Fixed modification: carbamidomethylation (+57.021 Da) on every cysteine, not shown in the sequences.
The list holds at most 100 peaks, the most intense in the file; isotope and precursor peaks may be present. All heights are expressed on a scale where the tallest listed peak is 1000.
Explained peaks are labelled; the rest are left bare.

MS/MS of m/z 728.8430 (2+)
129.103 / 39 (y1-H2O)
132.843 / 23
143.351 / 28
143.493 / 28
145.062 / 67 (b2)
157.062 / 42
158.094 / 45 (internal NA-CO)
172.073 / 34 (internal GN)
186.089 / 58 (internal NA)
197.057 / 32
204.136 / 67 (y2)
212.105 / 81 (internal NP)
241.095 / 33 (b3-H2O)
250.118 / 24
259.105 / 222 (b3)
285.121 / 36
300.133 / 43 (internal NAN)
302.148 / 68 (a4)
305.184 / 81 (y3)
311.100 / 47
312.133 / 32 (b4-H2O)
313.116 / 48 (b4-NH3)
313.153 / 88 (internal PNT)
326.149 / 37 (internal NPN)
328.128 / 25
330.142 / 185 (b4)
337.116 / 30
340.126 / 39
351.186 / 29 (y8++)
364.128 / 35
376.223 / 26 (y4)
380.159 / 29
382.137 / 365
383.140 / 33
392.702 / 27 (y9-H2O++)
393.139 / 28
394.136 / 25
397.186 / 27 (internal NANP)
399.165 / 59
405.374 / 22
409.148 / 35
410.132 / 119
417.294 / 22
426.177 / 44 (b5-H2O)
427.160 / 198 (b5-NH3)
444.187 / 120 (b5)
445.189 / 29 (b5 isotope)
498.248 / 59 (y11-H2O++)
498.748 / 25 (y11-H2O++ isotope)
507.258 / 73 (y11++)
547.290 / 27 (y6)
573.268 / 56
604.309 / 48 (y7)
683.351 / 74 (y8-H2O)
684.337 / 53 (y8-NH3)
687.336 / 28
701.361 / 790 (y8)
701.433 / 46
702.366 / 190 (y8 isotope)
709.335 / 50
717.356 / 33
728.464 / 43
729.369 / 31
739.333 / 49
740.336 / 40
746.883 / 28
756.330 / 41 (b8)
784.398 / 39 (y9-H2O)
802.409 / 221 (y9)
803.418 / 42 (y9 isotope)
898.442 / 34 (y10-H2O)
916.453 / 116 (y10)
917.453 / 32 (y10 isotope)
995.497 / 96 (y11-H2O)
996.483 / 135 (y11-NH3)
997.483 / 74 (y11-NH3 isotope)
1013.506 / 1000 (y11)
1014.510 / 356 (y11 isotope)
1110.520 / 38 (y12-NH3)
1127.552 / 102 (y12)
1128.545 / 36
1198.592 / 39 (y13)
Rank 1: SGNANPNTPGGNATGK (very strong)
Elemental formula: C57H93N21O24
Share of listed intensity explained: 78%
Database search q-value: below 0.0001
Protein match: Chromatin-remodeling complex ATPase chain Iswi isoform X1 (LOC113508326, A0A7E5X3T9)
Protein positions: 987-1002
Protein's organism: Trichoplusia ni

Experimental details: Taxon: Trichoplusia ni. Sample details: strain: High Five cells; material: purified recombinant human UBR4/KCMF1/CALM1 complex with copurified insect proteins; extract: HisTrap affinity and size-exclusion purification. Protein cleavage by trypsin. Mass spectrometer Orbitrap Exploris 480, fragmentation HCD.